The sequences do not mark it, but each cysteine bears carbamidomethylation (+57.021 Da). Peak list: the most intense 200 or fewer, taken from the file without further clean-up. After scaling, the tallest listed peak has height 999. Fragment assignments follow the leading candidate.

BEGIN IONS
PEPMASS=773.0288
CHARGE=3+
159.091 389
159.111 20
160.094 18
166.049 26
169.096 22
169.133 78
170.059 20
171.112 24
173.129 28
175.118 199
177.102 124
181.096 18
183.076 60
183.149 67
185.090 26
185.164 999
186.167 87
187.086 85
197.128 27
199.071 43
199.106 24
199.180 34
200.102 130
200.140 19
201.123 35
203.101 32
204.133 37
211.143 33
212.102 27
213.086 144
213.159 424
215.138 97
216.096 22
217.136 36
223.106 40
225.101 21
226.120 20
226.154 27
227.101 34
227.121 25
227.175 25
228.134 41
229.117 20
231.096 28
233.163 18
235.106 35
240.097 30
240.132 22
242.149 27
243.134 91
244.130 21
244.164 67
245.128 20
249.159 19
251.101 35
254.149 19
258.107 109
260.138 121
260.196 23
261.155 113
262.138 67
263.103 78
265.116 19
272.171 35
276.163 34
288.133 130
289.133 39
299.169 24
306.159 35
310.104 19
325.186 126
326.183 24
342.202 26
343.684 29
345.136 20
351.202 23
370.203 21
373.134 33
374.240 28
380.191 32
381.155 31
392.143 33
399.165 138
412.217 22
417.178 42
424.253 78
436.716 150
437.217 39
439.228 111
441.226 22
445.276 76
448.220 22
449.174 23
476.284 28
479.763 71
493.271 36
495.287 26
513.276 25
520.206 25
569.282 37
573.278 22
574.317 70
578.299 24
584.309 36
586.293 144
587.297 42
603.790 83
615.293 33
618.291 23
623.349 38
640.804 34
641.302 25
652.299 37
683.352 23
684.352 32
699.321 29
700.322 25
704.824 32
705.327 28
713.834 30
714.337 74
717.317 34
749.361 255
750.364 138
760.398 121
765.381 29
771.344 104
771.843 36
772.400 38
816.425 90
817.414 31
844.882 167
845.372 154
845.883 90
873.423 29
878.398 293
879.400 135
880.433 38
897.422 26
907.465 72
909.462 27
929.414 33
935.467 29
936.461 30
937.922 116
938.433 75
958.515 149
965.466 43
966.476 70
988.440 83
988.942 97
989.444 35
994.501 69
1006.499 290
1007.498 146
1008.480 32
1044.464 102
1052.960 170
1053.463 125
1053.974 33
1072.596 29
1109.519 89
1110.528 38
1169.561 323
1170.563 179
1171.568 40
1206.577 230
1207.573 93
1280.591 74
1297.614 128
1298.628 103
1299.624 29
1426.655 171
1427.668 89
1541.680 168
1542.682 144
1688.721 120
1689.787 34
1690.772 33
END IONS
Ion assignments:
y1+: 175.118
y2+: 276.163
y3+: 439.228
y4+: 586.293
y5+: 749.361
y6+: 878.398
y7+: 1006.499
y8+: 1169.561
y9+: 1297.614
y10+: 1426.655
y10++: 713.834
y11+: 1541.680
y11++: 771.344
y12++: 844.882
y13++: 937.922
y14++: 988.440
y15++: 1052.960
y16++: 1109.519
b2+: 213.159
b3+: 342.202
y9-NH3+: 1280.591
y9-NH3++: 640.804
y10-H2O++: 704.824
y13-NH3++: 929.414
y15-NH3++: 1044.464
b7-H2O+: 873.423
a2+: 185.164
internal ET-CO: 203.101
internal ET-H2O: 213.086
internal IE-CO: 215.138
internal ET: 231.096
internal FD-CO: 235.106
internal EQ-H2O: 240.097
internal IE: 243.134
internal EQ: 258.107
internal TW-CO: 260.138
internal FD: 263.103
internal YT: 265.116
internal TW: 288.133
internal DEQ: 373.134
internal FDE: 392.143
internal ETW-H2O: 399.165
internal ETW: 417.178
imm W: 159.091
imm W isotope: 160.094
a2+ isotope: 186.167
internal TW isotope: 289.133
y4+ isotope: 587.297
y9-NH3++ isotope: 641.302
y10-H2O++ isotope: 705.327
y5+ isotope: 750.364
y11++ isotope: 771.843
y6+ isotope: 879.400
y14++ isotope: 988.942
y14++ 2nd isotope: 989.444
y7+ isotope: 1007.498
y15++ isotope: 1053.463
y8+ isotope: 1170.563
y8+ 2nd isotope: 1171.568
y9+ isotope: 1298.628
y9+ 2nd isotope: 1299.624
y10+ isotope: 1427.668
y11+ isotope: 1542.682
Proposed peptide: VIETWFDEQYKEYFYTR, probability 99%
Modifications: none
Elemental formula: C111H149N23O32
Monoisotopic mass: 2316.0739 Da
Precursor mass error: -4.0 ppm
Explained intensity: 59%
Bond coverage: 16 of 16
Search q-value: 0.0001
Measured neutral mass: 2316.065 Da

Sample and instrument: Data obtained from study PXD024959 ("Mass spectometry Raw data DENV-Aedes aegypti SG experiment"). Organisms in this study: Aedes aegypti and Dengue virus. Enzyme: trypsin.